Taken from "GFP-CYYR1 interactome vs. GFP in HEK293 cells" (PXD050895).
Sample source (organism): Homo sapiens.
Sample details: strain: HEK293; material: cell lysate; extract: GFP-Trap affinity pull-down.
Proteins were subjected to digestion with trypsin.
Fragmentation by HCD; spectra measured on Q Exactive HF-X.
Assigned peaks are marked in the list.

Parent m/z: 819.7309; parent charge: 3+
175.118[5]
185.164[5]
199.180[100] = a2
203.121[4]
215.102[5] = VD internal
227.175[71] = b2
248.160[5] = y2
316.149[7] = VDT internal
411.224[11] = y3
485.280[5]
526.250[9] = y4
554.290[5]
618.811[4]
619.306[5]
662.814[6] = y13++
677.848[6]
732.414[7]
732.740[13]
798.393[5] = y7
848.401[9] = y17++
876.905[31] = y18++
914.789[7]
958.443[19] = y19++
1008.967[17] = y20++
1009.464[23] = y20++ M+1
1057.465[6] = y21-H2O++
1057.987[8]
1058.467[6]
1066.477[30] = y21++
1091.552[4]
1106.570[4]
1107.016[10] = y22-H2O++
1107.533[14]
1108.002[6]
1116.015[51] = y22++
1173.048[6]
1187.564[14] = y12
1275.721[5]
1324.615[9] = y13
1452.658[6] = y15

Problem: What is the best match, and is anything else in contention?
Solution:
  IIVDTYGGWGAHGGGAFSGKDYTK | 0.99